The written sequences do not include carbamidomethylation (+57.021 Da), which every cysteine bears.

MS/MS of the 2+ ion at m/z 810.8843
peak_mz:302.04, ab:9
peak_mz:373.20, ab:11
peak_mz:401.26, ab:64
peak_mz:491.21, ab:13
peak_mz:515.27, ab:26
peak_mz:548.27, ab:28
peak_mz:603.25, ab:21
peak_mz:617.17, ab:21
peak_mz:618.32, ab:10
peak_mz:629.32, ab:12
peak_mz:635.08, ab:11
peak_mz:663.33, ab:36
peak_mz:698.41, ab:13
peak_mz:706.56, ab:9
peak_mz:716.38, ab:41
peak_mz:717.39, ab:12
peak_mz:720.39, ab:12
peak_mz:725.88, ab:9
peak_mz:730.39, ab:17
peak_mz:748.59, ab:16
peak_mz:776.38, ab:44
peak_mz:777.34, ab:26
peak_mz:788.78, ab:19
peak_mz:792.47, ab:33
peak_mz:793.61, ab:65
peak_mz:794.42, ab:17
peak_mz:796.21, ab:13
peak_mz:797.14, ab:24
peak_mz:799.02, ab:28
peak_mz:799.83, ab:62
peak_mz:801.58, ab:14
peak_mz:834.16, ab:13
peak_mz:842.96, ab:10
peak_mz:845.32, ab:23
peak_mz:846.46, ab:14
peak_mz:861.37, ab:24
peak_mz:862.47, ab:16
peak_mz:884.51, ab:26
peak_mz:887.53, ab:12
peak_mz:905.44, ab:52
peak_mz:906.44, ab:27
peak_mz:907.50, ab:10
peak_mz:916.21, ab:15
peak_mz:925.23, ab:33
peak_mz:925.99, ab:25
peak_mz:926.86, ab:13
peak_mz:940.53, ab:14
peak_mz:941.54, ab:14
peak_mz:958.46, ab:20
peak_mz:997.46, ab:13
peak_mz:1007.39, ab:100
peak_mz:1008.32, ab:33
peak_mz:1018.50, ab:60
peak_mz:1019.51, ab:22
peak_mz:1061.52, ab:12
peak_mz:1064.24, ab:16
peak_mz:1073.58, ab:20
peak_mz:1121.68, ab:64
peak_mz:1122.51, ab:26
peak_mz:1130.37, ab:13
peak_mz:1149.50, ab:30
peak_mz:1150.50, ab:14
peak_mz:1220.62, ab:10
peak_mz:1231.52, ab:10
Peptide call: AVDDAMLELDGTENK (confidence 0.99)
Mods: none
Formula: C66H109N17O28S
Monoisotopic mass: 1619.7349 Da
Precursor mass error: +11.8 ppm
Backbone bonds with an ion: 10 of 14
Peak annotations: b4 = 401.26, y9 = 1018.50, y8 = 905.44, y7 = 776.38, b7 = 716.38, y6 = 663.33, y10 = 1149.50, y5 = 548.27, y8+i = 906.44, y7+i = 777.34, b8 = 845.32, y9+i = 1019.51, b6 = 603.25, b10 = 1073.58, b9 = 958.46, y10+i = 1150.50, b9-H2O = 940.53, b8+i = 846.46, y4 = 491.21, b7-H2O = 698.41, b11 = 1130.37, b7+i = 717.39, a4 or y3-NH3 = 373.20, y11 = 1220.62, b12 = 1231.52, y13(2+) = 725.88

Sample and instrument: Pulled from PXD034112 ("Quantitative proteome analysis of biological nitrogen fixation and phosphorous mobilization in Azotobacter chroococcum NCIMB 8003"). The sample: organism: Azotobacter chroococcum; strain: NCIMB 8003; material: cells. Protease for the digest: trypsin. Instrument: Orbitrap Fusion (fragmentation by CID). Low-resolution MS/MS; allow 0.5 m/z on fragment masses.